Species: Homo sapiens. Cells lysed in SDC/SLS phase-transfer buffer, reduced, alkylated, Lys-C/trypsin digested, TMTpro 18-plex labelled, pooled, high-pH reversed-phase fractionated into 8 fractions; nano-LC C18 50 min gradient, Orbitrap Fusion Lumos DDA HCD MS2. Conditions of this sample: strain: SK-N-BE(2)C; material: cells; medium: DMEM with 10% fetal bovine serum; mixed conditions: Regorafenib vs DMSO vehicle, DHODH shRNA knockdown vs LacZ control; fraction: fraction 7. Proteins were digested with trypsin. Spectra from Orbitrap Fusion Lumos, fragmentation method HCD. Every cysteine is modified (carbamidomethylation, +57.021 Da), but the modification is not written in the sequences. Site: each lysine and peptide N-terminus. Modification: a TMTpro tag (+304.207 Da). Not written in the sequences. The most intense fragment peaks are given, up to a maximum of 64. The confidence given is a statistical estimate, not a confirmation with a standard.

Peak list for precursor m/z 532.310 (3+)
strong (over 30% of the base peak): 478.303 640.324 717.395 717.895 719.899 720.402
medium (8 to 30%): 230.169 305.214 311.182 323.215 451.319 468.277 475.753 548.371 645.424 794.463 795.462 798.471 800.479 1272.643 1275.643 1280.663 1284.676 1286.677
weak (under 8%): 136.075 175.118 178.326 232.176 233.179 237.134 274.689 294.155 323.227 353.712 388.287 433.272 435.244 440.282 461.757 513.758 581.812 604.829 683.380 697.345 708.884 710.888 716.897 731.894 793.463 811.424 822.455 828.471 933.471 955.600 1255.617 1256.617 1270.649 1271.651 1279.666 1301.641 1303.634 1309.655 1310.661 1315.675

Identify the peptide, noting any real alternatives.
YGDGPRPPK (99%)

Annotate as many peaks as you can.
mz,ion
136.075,imm(Y)
274.689,y2²⁺
305.214,whole tag
311.182,GPR internal
323.215,y3²⁺
440.282,a1
451.319,y1
468.277,b1
475.753,b6²⁺
478.303,y6²⁺
548.371,y2
640.324,b3
645.424,y3
697.345,b4
933.471,b6-NH3
955.600,y6